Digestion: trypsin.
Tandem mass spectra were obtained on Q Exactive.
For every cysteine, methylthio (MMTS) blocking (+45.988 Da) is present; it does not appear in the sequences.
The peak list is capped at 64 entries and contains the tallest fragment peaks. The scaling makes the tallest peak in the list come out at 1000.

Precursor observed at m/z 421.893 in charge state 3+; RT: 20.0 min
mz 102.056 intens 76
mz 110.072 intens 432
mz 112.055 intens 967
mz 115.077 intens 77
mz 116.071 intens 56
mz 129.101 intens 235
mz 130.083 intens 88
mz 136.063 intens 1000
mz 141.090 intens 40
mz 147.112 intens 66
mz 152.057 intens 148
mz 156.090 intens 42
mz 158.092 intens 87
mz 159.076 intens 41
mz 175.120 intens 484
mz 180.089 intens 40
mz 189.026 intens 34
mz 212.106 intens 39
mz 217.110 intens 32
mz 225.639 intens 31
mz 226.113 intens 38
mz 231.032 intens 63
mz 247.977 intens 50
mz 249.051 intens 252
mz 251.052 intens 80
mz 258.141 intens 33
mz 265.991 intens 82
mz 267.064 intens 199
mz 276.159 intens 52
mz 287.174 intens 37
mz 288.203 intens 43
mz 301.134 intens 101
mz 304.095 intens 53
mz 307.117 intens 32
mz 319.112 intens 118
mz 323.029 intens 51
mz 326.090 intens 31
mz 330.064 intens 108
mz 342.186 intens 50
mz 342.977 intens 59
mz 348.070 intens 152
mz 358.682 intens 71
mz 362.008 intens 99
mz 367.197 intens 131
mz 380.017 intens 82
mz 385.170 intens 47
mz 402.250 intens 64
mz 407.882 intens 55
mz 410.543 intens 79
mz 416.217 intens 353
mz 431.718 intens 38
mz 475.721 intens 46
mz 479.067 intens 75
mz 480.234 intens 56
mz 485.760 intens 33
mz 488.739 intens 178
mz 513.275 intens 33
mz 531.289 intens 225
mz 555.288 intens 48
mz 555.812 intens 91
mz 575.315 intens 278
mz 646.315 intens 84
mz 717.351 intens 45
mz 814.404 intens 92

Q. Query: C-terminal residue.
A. That is arginine (R).

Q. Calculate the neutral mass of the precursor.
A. Neutral mass = 3 × (m/z − 1.00728) = 1262.657 Da.

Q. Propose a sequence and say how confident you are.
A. HRRPADENIR
Confidence: confident

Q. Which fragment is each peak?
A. 175.120 is y1, 288.203 is y2, 402.250 is y3, 531.289 is y4, 646.315 is y5, 717.351 is y6, 814.404 is y7, 485.760 is y8++, 225.639 is b3++, 367.197 is b6++, 431.718 is b7++, 488.739 is b8++, 158.092 is y1-NH3, 513.275 is y4-H2O, 555.288 is y9-NH3++, 276.159 is b2-H2O, 358.682 is b6-NH3++, 480.234 is b8-NH3++, 416.217 is precursor-NH3+++, 102.056 is immonium E, 110.072 is immonium H

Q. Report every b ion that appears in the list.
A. b3, b6, b7 and b8.

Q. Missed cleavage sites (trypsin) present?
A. The count is 1, after R2.